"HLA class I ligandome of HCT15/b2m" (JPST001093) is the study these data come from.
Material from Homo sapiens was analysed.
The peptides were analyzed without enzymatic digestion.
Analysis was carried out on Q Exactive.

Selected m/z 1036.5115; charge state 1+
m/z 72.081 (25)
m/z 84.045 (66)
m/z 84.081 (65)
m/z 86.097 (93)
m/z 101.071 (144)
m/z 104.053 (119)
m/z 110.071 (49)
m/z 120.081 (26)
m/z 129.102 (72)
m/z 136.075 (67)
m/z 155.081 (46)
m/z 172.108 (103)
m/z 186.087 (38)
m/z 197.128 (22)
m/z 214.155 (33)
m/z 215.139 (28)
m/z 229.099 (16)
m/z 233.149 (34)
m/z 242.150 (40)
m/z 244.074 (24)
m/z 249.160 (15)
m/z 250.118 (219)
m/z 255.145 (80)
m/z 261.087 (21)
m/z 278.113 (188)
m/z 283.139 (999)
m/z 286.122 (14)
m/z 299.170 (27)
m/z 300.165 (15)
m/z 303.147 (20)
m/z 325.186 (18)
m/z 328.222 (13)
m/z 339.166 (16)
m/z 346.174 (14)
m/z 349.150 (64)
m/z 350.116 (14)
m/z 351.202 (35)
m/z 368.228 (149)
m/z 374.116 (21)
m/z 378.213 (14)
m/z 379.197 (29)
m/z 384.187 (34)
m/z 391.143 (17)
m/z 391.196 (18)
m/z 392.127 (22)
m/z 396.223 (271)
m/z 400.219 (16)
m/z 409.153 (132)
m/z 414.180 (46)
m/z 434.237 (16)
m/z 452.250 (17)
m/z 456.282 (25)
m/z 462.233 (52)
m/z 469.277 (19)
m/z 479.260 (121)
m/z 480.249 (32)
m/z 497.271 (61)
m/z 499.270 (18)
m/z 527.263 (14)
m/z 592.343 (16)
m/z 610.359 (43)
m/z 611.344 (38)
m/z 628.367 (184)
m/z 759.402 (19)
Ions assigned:
ion	m/z
immonium Q-NH3	84.045
immonium L/I	86.097
immonium Q	101.071
immonium M	104.053
immonium Y	136.075
y2-H2O	215.139
y2	233.149
a2	250.118
b2	278.113
internal PGQ	283.139
internal MPG	286.122
internal GQL	299.170
y3-H2O	328.222
internal PGQL	396.223
internal GQLT	400.219
b3	409.153
internal MPGQ	414.180
y4-H2O	456.282
internal PGQLT	497.271
y6-H2O	610.359
y6-NH3	611.344
y6	628.367
y7	759.402
ID: NYMPGQLTI [90%]
Mods: none | Bond coverage: 3 of 8 | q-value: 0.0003 | From protein: Metastasis-associated in colon cancer protein 1 (MACC1, Q6ZN28) | Position in protein: 394-402 | Residues the ladder does not order: N1-Y2, P4-L7, T8-I9